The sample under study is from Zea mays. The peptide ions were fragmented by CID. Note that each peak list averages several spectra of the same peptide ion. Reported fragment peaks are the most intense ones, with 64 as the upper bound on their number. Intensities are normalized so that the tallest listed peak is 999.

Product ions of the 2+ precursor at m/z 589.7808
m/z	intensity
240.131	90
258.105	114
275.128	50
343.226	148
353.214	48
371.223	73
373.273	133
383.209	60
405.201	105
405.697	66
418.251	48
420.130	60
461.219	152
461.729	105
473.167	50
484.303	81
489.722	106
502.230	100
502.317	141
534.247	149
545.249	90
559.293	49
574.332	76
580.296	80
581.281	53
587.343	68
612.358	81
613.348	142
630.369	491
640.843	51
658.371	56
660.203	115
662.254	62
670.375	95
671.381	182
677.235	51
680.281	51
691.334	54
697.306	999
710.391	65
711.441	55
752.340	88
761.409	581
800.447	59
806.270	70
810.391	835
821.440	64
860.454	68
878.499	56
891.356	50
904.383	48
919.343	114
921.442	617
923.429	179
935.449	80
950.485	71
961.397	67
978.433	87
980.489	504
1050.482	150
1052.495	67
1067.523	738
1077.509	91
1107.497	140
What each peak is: y(3) +LLK at 373.273, y(4) +E at 502.317, y(5) +Q at 630.369, y(6) +M at 761.409, y(7) +C[Carbamidomethyl] at 921.442, y(7)++ at 461.219, y(8) +E at 1050.482, y(9) +G at 1107.497, b(3) +AGE at 258.105, b(6) +C[Carbamidomethyl]MQ at 677.235, b(7) +E at 806.270, b(8) +L at 919.343, y(4)-H2O at 484.303, y(5)-H2O at 612.358, y(5)-NH3 at 613.348, y(9)-H2O++ at 545.249, b(6)-NH3 at 660.203, a(8) at 891.356, internal C[Carbamidomethyl]MQ at 420.130, internal MQEL at 502.230, y(7)++ iso1 at 461.729
Proposed sequence: AGEC[Carbamidomethyl]MQELLK
Confidence: 99%
Modified residues: carbamidomethylation on C4 | Formula: C48H83N13O17S2 | Matched intensity: 37% | Order not fixed by the main ion series: L9-K10